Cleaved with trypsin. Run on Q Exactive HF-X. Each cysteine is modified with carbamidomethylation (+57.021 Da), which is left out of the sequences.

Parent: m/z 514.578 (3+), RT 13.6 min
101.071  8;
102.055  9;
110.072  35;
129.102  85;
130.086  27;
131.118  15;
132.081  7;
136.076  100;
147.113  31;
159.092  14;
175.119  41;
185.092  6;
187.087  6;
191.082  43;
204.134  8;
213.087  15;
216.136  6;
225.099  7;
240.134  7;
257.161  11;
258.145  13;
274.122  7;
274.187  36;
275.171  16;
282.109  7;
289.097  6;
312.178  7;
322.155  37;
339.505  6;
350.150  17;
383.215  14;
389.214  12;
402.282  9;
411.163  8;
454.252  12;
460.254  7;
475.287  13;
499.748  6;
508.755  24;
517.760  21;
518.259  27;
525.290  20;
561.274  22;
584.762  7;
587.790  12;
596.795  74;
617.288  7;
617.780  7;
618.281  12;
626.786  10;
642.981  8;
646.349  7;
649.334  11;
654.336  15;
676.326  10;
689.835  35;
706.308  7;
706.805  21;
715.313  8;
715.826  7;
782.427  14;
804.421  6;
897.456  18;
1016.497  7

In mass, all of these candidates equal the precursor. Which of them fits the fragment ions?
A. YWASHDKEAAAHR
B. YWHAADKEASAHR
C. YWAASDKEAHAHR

Result: A, YWASHDKEAAAHR. Matched b and y fragment ions: 13 for A, 6 for B and 7 for C.

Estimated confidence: almost certain
Annotation: 102.055 is imm. E, 110.072 is imm. H, 136.076 is imm. Y, 159.092 is imm. W, 175.119 is y1, 225.099 is SH internal, 240.134 is KE-H2O internal, 258.145 is KE internal, 312.178 is y2, 322.155 is a2, 350.150 is b2, 383.215 is y3, 411.163 is ASHD internal, 454.252 is y4, 508.755 is y9-H2O^2, 517.760 is y9^2, 518.259 is y9^2+i, 525.290 is y5, 561.274 is y10^2, 587.790 is y11-H2O^2, 596.795 is y11^2, 654.336 is y6, 689.835 is y12^2, 782.427 is y7, 897.456 is y8, 1016.497 is y9-H2O